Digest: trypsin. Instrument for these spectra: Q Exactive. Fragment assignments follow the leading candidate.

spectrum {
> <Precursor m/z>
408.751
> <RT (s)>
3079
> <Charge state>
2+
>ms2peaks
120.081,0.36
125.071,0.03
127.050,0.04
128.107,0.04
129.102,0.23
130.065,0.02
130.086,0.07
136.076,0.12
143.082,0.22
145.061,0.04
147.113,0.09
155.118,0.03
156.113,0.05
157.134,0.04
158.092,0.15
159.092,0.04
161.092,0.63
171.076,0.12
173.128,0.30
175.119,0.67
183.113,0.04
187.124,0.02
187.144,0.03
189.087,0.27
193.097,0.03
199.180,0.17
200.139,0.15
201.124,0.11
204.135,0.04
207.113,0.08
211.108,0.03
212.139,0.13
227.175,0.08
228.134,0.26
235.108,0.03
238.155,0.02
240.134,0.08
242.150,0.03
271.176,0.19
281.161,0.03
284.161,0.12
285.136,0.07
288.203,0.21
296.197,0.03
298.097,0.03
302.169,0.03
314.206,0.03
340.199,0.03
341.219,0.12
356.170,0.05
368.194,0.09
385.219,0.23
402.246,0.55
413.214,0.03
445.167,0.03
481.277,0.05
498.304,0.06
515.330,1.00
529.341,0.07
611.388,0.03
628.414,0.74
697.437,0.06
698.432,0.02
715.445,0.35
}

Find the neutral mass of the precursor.
Neutral mass = 2 × (m/z − 1.00728) = 815.487 Da.

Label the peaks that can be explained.
y1 = 175.119 | y2 = 288.203 | y3 = 402.246 | y4 = 515.330 | y5 = 628.414 | y6 = 715.445 | b2 = 189.087 | b3 = 302.169 | y1-NH3 = 158.092 | y2-NH3 = 271.176 | y3-NH3 = 385.219 | y4-NH3 = 498.304 | y5-NH3 = 611.388 | y6-H2O = 697.437 | b2-H2O = 171.076 | b3-H2O = 284.161 | a2 = 161.092 | int SL-CO = 173.128 | int SL-H2O = 183.113 | int LI-CO = 199.180 | int IN-CO = 200.139 | int SL = 201.124 | int LI = 227.175 | int IN = 228.134 | int SLI-H2O = 296.197 | int SLI = 314.206 | int LIN = 341.219

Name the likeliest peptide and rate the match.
{"TSLINLR": "very high, 99%"}

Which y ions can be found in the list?
y1, y2, y3, y4, y5 and y6.

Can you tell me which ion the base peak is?
The peak at m/z 515.330 is y4: the last 4 residues (INLR), charge 1+.